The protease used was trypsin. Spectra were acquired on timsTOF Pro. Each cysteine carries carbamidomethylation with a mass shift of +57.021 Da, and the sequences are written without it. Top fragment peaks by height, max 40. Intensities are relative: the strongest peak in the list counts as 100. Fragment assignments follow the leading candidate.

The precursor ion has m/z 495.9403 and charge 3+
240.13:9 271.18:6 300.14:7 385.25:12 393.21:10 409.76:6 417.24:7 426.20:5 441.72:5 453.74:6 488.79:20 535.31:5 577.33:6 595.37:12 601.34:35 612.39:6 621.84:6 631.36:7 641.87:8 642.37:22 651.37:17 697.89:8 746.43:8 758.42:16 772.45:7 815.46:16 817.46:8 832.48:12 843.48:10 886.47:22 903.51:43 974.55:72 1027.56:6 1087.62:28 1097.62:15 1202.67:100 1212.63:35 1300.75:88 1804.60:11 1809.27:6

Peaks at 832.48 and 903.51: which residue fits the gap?
The observed gap, 71.03, agrees with the residue mass of alanine (A), 71.04.

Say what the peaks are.
385.25 [y3 +PIR], 271.18 [y4²⁺ +R], 612.39 [y5 +A], 832.48 [y7 +GY], 903.51 [y8 +A], 974.55 [y9 +A], 1087.62 [y10 +L], 601.34 [y11²⁺ +N], 1300.75 [y12 +V], 595.37 [y5-NH3], 758.42 [y6-NH3], 815.46 [y7-NH3], 886.47 [y8-NH3], 642.37 [y12-NH3²⁺]

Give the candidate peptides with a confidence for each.
GQVNLAAGYARPIR
Posterior probability: 0.99